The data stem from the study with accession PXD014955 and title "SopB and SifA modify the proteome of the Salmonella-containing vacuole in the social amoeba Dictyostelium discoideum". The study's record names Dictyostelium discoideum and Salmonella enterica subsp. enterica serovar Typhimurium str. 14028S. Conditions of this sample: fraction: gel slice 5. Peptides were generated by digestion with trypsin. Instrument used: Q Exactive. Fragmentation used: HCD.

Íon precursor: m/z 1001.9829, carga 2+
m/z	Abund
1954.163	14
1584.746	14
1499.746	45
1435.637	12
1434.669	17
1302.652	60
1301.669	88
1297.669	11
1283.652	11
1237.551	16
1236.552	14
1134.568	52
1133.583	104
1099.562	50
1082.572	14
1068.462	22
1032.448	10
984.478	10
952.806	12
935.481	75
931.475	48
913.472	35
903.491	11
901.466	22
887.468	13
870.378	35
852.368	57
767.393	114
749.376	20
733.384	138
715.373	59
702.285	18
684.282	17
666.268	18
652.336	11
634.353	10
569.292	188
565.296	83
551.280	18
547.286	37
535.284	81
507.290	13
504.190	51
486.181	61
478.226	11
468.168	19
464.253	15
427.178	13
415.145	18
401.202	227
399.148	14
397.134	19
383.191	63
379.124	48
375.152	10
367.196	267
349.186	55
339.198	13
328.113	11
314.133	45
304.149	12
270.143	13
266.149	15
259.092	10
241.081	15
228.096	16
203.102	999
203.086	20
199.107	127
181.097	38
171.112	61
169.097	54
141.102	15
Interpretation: EESSAPTPAPTPAPTPAPTPS
Certainty: high, 99%
Elemental formula: C87H135N21O33
Theoretical neutral mass: 2001.9531 Da
Error: -0.9 ppm
Matched intensity: 74%
Bonds covered: 10 of 20
From protein: Protein VASP homolog (vasp, Q5TJ65)
Taxon: Dictyostelium discoideum
Observed mass: 2001.951 Da
Specificity: one end was not made by the enzyme
Residues whose order the peaks leave open: S3-A5, P6-T7, P8-A9, P10-T11, P12-A13, P14-T15, P16-A17, P20-S21
Fragment assignments: 141.10 AP-CO internal, 169.10 AP internal, 171.11 PT-CO internal, 181.10 PT-H2O internal, 199.11 PT internal, 203.10 y(2), 241.08 b(2)-H2O, 259.09 b(2), 266.15 PAP internal, 270.14 APT internal, 304.15 y(3), 328.11 b(3)-H2O, 367.20 APTP internal, 375.15 ESSA internal, 383.19 y(4)-H2O, 401.20 y(4), 415.15 b(4)-H2O, 486.18 b(5)-H2O, 504.19 b(5), 535.28 PAPTPA internal, 551.28 y(6)-H2O, 565.30 PTPAPT internal, 569.29 y(6), 652.34 y(7)-H2O, 684.28 b(7)-H2O, 702.29 b(7), 749.38 y(8)-H2O, 767.39 y(8), 852.37 b(9)-H2O, 870.38 b(9), 935.48 y(10), 1133.58 y(12), 1283.65 y(14)-H2O, 1301.67 y(14), 1434.67 b(15), 1584.75 b(17)-H2O